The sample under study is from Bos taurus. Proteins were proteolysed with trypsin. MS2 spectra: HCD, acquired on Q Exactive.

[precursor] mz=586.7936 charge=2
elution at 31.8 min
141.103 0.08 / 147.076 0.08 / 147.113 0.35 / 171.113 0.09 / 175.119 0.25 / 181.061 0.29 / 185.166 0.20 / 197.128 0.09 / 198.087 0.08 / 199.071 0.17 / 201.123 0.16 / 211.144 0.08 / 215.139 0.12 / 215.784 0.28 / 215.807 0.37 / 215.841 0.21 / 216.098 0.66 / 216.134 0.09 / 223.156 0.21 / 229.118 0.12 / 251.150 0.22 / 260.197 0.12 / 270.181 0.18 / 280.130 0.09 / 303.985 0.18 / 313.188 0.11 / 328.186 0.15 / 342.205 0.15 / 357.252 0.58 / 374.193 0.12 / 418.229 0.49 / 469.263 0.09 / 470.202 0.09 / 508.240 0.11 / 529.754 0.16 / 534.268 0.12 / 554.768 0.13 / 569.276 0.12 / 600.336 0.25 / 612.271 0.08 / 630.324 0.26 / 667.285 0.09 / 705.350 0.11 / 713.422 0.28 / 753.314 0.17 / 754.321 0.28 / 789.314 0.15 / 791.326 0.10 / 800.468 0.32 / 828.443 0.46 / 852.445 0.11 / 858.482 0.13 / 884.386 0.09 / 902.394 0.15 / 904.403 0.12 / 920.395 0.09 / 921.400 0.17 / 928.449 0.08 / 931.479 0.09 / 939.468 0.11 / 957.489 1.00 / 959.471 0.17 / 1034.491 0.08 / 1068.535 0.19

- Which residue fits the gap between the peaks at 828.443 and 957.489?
  Observed 129.046, residue mass 129.043, matched to glutamate (E).

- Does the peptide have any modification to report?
  None.

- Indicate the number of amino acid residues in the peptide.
  10 residues long.

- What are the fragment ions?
  957.489	y8+
216.098	b2+
357.252	y3+
828.443	y7+
147.113	y1+
713.422	y6+
600.336	y5+
199.071	b2-NH3+
534.268	y9-H2O++
260.197	y2+
939.468	y8-H2O+
469.263	y4-NH3+
198.087	b2-H2O+

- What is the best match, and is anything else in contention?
  #1 SQEDLNEPIK, probability 0.99

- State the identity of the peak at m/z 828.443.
  m/z 828.443 is identified as y7+, representing the last 7 residues (DLNEPIK), charge 1+.

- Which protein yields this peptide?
  CLIP-associating protein 1 (CLASP1, G3N2Y5), residues 1218 to 1227.

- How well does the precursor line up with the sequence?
  The m/z calculates to 586.7933, so the error is +0.5 ppm.